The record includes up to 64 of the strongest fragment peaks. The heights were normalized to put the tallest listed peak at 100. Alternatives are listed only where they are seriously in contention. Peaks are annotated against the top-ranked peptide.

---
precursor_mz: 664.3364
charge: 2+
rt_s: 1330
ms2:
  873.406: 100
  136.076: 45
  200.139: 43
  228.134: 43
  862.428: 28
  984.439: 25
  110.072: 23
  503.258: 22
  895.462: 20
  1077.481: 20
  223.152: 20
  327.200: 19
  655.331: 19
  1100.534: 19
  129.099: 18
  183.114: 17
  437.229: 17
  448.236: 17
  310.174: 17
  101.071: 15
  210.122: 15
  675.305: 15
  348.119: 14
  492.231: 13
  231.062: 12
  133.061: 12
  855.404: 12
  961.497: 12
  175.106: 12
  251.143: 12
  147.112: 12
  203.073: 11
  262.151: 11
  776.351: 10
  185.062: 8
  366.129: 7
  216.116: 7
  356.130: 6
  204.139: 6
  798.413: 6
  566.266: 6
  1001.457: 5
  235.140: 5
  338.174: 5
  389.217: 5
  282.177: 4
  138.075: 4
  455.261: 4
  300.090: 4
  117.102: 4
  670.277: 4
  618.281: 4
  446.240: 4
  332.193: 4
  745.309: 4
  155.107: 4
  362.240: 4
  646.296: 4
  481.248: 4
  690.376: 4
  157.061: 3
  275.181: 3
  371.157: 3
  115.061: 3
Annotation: y1 (147.112), y4 (332.193), y5 (389.217), y6 (446.240), y7 (503.258), y8 (618.281), y9 (675.305), y10 (776.351), y11 (873.406), y12 (1001.457), y13 (1100.534), b2 (228.134), b3 (327.200), b4 (455.261), y11-18 (855.404), y12-17 (984.439), y12-18^2 (492.231), b2-18 (210.122), b3-17 (310.174), a1 (101.071), a2 (200.139), precursor-18^2 (655.331), int PTGD (371.157)
Proposed peptide: QVVQPTGDGGGGAGK 0.99
Explained intensity: 50%
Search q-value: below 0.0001
Source protein: LPS responsive beige-like anchor protein (LRBA, A0A8V0XM98)
Protein positions: 70-84
Species: Gallus gallus
Measured neutral mass: 1326.658 Da

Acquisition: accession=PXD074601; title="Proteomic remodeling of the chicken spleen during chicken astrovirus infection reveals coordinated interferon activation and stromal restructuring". The sample originates from Gallus gallus. Experimental condition: strain: specific-pathogen-free White Leghorn; material: spleen; time: 4 days post-infection. The sample was digested using trypsin. Instrument: Q Exactive.